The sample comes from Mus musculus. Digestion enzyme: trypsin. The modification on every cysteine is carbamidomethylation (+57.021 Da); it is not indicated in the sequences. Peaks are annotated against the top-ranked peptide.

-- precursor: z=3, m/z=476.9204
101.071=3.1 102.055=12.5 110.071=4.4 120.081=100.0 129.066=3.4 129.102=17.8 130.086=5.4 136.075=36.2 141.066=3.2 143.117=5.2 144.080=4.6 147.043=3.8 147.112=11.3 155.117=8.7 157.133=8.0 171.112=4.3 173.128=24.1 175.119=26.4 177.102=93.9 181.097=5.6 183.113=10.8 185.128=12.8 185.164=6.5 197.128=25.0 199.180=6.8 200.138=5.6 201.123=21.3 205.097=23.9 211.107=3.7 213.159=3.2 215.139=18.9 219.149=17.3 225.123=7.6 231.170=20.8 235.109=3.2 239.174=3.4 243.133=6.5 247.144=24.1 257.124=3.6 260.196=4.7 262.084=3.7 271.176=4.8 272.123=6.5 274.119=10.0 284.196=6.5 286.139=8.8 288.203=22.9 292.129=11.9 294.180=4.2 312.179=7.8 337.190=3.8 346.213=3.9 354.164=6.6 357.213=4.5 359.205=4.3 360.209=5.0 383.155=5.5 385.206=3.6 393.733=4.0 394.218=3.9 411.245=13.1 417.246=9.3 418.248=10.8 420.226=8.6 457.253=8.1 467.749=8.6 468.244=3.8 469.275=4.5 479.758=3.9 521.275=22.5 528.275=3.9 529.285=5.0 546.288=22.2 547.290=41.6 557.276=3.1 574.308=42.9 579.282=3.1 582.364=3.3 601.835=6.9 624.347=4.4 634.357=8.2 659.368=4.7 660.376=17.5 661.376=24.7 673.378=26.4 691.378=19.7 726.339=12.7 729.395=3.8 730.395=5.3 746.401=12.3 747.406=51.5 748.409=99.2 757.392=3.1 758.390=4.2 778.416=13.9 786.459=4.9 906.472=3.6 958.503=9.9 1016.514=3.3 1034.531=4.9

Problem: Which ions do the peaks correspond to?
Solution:
102.055: a1
110.071: immonium H
136.075: immonium Y
175.119: y1
215.139: a2
225.123: b2-H2O
243.133: b2
312.179: y2
337.190: y5++
354.164: b3-H2O
393.733: y6++
394.218: y3-NH3
411.245: y3
479.758: y8++
529.285: y9++
557.276: y4-NH3
574.308: y4
673.378: y5
786.459: y6
958.503: y8

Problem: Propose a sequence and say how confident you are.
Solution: ELEVGDIVYVHR
Confidence: very high, 99%
Another precursor seems to contribute: IAVIGAGASGLTCIK (3+, m/z 477.61): y1 147.112, b2 185.128, y2 260.196, b3 284.196, y3 420.226, y4 521.275, b7 582.364, y5 634.357, y6 691.378, y7 778.416, y9 906.472, y11 1034.531